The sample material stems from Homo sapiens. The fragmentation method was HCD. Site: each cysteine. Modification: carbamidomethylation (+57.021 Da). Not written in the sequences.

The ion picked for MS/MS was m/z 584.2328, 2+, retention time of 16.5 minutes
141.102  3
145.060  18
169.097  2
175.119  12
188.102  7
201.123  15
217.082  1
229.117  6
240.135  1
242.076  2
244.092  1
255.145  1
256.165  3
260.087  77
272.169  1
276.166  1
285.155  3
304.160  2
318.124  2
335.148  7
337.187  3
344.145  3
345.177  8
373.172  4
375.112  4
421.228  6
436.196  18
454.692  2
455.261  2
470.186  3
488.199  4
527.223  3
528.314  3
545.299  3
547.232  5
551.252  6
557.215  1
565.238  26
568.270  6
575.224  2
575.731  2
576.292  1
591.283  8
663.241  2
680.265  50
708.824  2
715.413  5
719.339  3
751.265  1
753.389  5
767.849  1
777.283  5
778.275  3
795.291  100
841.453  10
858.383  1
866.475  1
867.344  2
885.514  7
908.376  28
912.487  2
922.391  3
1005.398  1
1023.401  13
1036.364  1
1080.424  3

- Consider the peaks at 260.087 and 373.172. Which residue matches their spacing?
  Gap: 113.085 | Match: leucine or isoleucine (L/I) | Residue mass: 113.084

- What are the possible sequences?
  - SGDLDDQ[Deamidated]TCR: 99%

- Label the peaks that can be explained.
  b2 145.060; y1 175.119; int DL-CO 201.123; int DL 229.117; b3-H2O 242.076; b3 260.087; y2-NH3 318.124; y2 335.148; int DLD 344.145; a4 345.177; b4 373.172; y3 436.196; y7++ 454.692; b5-H2O 470.186; b5 488.199; y4-H2O 547.232; y4 565.238; precursor-H2O++ 575.224; precursor-H2O++ isotope 575.731; y5-NH3 663.241; y5 680.265; y6-H2O 777.283; y6 795.291; y7 908.376; y8-H2O 1005.398; y8 1023.401; y9 1080.424

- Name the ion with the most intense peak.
  That peak, m/z 795.291, is y6: the last 6 residues (DDQTCR), charge 1+.

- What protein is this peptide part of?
  Lupus La protein (SSB, P05455), residues 237 to 246.

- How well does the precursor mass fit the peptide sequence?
  Using the theoretical m/z of 584.2328, one obtains an error of +0.1 ppm.